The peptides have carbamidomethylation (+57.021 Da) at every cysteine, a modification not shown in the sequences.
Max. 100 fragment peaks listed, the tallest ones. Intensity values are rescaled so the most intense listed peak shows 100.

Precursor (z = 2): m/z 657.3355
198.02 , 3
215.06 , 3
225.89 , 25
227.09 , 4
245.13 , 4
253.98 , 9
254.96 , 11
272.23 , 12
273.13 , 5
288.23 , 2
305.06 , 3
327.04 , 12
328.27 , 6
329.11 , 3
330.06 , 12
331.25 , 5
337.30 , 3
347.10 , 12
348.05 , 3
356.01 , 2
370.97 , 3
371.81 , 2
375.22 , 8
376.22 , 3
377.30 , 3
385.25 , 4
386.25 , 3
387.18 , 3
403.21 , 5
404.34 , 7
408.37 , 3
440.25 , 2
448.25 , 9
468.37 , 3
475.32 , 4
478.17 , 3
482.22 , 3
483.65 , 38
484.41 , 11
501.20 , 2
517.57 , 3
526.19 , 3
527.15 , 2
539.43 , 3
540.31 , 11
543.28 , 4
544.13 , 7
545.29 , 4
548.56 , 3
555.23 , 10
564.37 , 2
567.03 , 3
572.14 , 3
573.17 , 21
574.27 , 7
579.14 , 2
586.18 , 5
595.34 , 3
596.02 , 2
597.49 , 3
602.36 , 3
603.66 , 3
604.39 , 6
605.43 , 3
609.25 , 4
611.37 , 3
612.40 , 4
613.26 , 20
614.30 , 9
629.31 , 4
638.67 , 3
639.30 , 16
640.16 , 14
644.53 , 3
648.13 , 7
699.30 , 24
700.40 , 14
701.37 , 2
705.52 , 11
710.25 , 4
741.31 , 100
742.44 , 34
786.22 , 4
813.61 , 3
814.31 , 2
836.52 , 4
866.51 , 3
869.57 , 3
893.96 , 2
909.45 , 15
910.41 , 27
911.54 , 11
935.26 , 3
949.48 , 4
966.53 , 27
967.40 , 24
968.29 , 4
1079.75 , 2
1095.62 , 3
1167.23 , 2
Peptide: AFQMMTSLGSLK, 99%
Monoisotopic mass: 1312.6519 Da | Precursor error: +3.4 ppm | Matched intensity: 12% | Cleavages seen: 4 of 11 | Protein match: Octaprenyl diphosphate synthase (ispB, P0AD57) | Taxon: Escherichia coli
Matched peaks: {"y4": 404.34, "y6": 604.39, "y7": 705.52, "b4": 478.17, "b5": 609.25, "b6": 710.25, "b8": 910.41, "b3-NH3": 330.06, "b3 or y3": 347.10, "y6 iso1": 605.43, "b8 iso1": 911.54}

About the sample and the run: Taxon: Escherichia coli. The study compares the proteome of Escherichia coli in exponential growth in LB with cells that were suddenly shifted to carbon-free M9 salts for 4 hours. Each condition has two biological replicates, analysed label-free. Conditions of this sample: material: cells. Cleavage enzyme: trypsin. Acquired on LTQ Orbitrap Elite with CID. Fragments were measured at unit resolution, so match them within 0.5 m/z.